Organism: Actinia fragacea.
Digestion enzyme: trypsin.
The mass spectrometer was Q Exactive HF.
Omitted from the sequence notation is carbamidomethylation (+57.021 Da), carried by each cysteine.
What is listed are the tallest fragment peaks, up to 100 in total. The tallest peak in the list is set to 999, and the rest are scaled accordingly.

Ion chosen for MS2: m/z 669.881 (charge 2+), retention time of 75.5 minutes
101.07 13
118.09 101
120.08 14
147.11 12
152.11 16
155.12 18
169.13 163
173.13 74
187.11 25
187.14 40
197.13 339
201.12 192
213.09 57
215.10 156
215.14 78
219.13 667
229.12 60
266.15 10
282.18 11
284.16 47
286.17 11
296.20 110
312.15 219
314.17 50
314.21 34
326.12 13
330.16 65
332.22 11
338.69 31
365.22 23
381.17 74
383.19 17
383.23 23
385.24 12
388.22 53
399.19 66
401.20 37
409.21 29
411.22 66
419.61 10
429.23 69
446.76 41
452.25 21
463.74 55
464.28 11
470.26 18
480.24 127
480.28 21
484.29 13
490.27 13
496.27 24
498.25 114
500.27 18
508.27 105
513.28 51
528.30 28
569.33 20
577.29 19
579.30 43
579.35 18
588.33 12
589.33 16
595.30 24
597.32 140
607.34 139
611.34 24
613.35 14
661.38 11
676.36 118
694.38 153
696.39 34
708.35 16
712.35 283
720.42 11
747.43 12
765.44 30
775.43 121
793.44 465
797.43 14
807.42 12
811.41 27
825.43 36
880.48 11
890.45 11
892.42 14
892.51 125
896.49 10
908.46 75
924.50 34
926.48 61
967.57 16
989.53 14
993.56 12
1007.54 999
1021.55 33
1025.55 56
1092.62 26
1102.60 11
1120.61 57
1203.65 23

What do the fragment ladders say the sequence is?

From precursor m/z 669.881 and charge 2+, the neutral mass comes to 1337.747 Da.

y series (read from the C-terminus; start 19.018, water plus a proton):
y1 118.09: +99.07 = V
y2 219.13: +101.04 = T
y3 332.22: +113.09 = L/I
From the final y ion to the whole peptide (MH+): 1006.53 = an unassigned stretch

The b ladder begins at 1.007 (a proton) and is read from the N-terminus:
b2 197.13: +196.12 = a gap that fits P + V (order open)
b3 296.20: +99.07 = V
b5 508.27: +212.07 = a gap that fits D + P (order open)
b6 607.34: +99.07 = V
b7 694.38: +87.04 = S
b8 793.44: +99.06 = V
b9 892.51: +99.07 = V
b10 1007.54: +115.03 = D
b11 1120.61: +113.07 = L/I
Subtract the last b ion from the whole peptide (MH+, less water): 200.13 = a gap that fits L/I + S, or T + V (order open)

So far the sequence reads {196.12}V{212.07}VSVVDLTV, with masses in place of the unread parts. L is written for L/I.

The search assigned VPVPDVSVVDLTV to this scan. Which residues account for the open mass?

- VP: calculated 196.121, observed 196.12
- PD: calculated 212.080, observed 212.07
Its calculated mass is 1337.744 Da, and the precursor gives 1337.747.

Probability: 95%
Annotated peaks:
y1	118.09
a2	169.13
internal VS	187.11
internal LT-CO	187.14
b2	197.13
y2-H2O	201.12
internal PD	213.09
internal DV	215.10
internal LT	215.14
y2	219.13
internal DL	229.12
internal VSV	286.17
b3	296.20
internal VPD	312.15
internal VVD	314.17
y3-H2O	314.21
internal DLT	330.16
y3	332.22
internal VSVV	385.24
internal PDVS	399.19
internal DVSV	401.20
internal PVPD	409.21
internal VPDV	411.22
y4-H2O	429.23
a5	480.28
b5-H2O	490.27
internal PDVSV	498.25
b5	508.27
y5-H2O	528.30
b6-H2O	589.33
internal PVPDVS	595.30
internal PDVSVV	597.32
b6	607.34
b7-H2O	676.36
b7	694.38
a8	765.44
b8-H2O	775.43
b8	793.44
b9	892.51
b10-H2O	989.53
b10	1007.54
y10-H2O	1025.55
b11-H2O	1102.60
b11	1120.61
b12-H2O	1203.65